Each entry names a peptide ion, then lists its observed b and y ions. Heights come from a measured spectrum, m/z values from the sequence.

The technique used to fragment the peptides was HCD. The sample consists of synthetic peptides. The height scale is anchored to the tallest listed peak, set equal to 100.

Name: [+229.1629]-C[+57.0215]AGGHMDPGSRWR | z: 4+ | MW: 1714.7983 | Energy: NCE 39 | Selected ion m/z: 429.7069
No.,m/z (Th),Abund,Annotation
1,175.1190,11,y1
2,331.1801,1,y5^2
3,356.6736,10,b5^2
4,361.1983,4,y2
5,379.7065,100,y6^2
6,381.1822,1,y9^3
7,390.2009,11,b1
8,461.2380,5,b2
9,479.7072,10,b7^2
10,502.7402,2,y8^2
11,518.2595,11,b3
12,575.2809,24,b4
13,661.3528,1,y5
14,712.3398,1,b5
15,758.4056,2,y6

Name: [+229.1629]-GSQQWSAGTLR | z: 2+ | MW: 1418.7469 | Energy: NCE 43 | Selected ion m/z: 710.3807
No.,m/z (Th),Abund,Annotation
1,175.1190,100,y1
2,287.1917,28,b1
3,288.2030,14,y2
4,374.2237,26,b2
5,446.2722,12,y4
6,502.2823,42,b3
7,517.3093,15,y5
8,604.3413,16,y6
9,630.3409,73,b4
10,790.4206,15,y7
11,816.4202,21,b5
12,903.4522,13,b6
13,1031.5107,12,b8
14,1133.5698,6,y10

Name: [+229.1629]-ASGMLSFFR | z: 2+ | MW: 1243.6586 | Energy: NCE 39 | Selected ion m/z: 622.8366
No.,m/z (Th),Abund,Annotation
1,175.1190,97,y1
2,301.2073,29,b1
3,322.1874,12,y2
4,388.2393,10,b2
5,445.2608,36,b3
6,469.2558,7,y3
7,556.2878,13,y4
8,576.3013,100,b4
9,669.3719,10,y5
10,689.3854,63,b5
11,776.4174,91,b6
12,800.4124,7,y6
13,857.4338,16,y7
14,923.4858,21,b7
15,944.4658,41,y8

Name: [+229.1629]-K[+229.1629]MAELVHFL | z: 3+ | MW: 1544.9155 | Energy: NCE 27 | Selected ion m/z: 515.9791
No.,m/z (Th),Abund,Annotation
1,279.1703,7,y2
2,416.2292,2,y3
3,459.7778,2,b4^2
4,516.3198,100,b5^2
5,565.8540,30,b6^2
6,634.3835,12,b7^2

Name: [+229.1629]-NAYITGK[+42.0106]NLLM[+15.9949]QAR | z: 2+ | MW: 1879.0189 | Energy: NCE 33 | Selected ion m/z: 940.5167
No.,m/z (Th),Abund,Annotation
1,175.1190,36,y1
2,246.1561,8,y2
3,344.2131,74,b1
4,374.2146,16,y3
5,415.2502,78,b2
6,510.2898,9,b7^2
7,521.2501,4,y4
8,567.3113,7,b8^2
9,578.3136,100,b3
10,623.8533,20,b9^2
11,634.3341,3,y5
12,691.3976,61,b4
13,747.4182,2,y6
14,792.4453,30,b5
15,849.4668,9,b6
16,861.4611,3,y7
17,1019.5723,15,b7
18,1088.5881,5,y9
19,1133.6152,16,b8
20,1189.6357,15,y10
21,1246.6993,12,b9
22,1302.7198,7,y11
23,1359.7833,9,b10
24,1536.8203,3,y13

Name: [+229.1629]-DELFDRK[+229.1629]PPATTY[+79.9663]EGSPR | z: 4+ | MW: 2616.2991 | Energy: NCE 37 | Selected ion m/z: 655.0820
No.,m/z (Th),Abund,Annotation
1,175.1190,72,y1
2,272.1717,100,y2
3,345.1971,39,b1
4,359.2037,13,y3
5,416.2252,65,y4
6,445.1762,8,y7^2
7,454.9309,42,b7^3
8,474.2397,38,b2
9,487.2818,10,b8^3
10,503.2638,32,b6^2
11,543.3118,35,b10^3
12,545.2678,18,y5
13,576.9943,18,b11^3
14,579.7450,6,y10^2
15,587.3238,33,b3
16,590.3030,44,y13^3
17,610.6769,19,b12^3
18,628.2714,13,y11^2
19,681.8927,17,b7^2
20,691.6868,7,b13^3
21,715.3628,9,y16^3
22,734.3922,10,b4
23,734.7010,24,b14^3
24,753.7081,25,b15^3
25,758.3770,12,y17^3
26,782.7188,34,b16^3
27,788.2975,16,y6
28,806.9003,9,y12^2
29,815.0698,65,b17^3
30,849.4192,50,b5
31,889.3452,19,y7
32,990.3928,19,y8
33,1061.4299,7,y9
34,1158.4827,7,y10
35,1255.5354,14,y11